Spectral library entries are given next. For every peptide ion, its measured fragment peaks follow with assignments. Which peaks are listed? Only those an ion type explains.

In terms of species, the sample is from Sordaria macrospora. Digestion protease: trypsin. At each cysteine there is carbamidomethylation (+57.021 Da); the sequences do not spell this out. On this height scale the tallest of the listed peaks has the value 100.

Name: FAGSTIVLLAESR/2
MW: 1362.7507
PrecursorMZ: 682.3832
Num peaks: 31
120.081 57 F immonium
175.119 8 y1
187.144 5 internal TI-CO
191.118 40 a2
197.128 5 internal TI-H2O
213.160 2 internal IV
215.138 6 internal TI
219.113 34 b2
245.125 2 y2-NH3
262.151 21 y2
276.133 16 b3
314.205 2 internal TIV
326.244 2 internal IVL
335.170 2 a4
345.156 4 b4-H2O
359.189 2 internal GSTI
363.166 2 b4
391.191 9 y3
446.200 6 b5-H2O
462.230 27 y4
559.287 5 b6-H2O
575.314 35 y5
688.398 58 y6
771.442 2 b8-H2O
787.466 100 y7
900.549 43 y8
1001.596 42 y9
1088.627 11 y10
1127.637 3 y11-H2O
1145.649 56 y11
1216.688 13 y12
Assignment confidence: almost certain

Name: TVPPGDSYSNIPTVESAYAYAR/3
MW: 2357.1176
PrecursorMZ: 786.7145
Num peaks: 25
171.113 5 internal PT-CO
173.128 15 a2
175.119 6 y1
181.097 7 internal PT-H2O
199.107 9 internal PT
201.123 9 b2
229.118 3 internal VE
280.165 4 b3-H2O
298.175 5 b3
367.161 8 internal PPGD
409.216 7 y3
427.216 7 internal PTVE
480.259 7 y4
643.320 21 y5
714.356 12 y6
801.399 24 y7
930.432 25 y8
1018.439 8 b10
1029.508 14 y9
1113.518 3 b11-H2O
1130.549 14 y10
1131.540 21 b11
1209.577 11 y11-H2O
1211.566 3 b12-NH3
1227.600 100 y11
Assignment confidence: almost certain

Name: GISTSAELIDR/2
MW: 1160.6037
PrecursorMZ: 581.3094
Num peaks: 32
84.045 2 E-H2O immonium
86.097 25 L/I immonium
102.055 2 E immonium
131.082 1 internal SA-CO
143.118 100 a2
159.077 3 internal SA
161.092 9 internal ST-CO
171.076 10 internal ST-H2O
171.113 35 b2
175.119 24 y1
189.087 9 internal ST
201.088 1 internal AE
240.134 6 b3-H2O
258.143 7 b3
273.118 2 y2-NH3
288.118 1 internal SAE
290.146 10 y2
314.173 2 y5-H2O^2+
341.181 6 b4-H2O
401.203 1 internal SAEL
403.229 11 y3
487.250 2 y9-H2O^2+
516.315 24 y4
572.304 4 precursor-H2O^2+
627.347 2 y5-H2O
645.355 25 y5
716.394 36 y6
785.412 6 y7-H2O
803.430 60 y7
904.471 31 y8
973.495 3 y9-H2O
991.505 73 y9
Assignment confidence: almost certain

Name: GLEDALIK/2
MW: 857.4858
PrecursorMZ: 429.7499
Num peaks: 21
84.045 1 E-H2O immonium
84.081 2 K-NH3 immonium
86.097 41 L/I immonium
102.055 4 E immonium
129.102 4 y1-H2O
130.086 4 y1-NH3
143.117 100 a2
147.112 9 y1
171.112 20 b2
187.070 2 internal DA
242.185 2 y2-H2O
260.197 13 y2
298.103 2 internal EDA-H2O
300.156 6 b3
316.113 13 internal EDA
373.280 4 y3
413.239 1 internal DALI
444.318 8 y4
559.343 8 y5
670.376 5 y6-H2O
688.387 23 y6
Assignment confidence: almost certain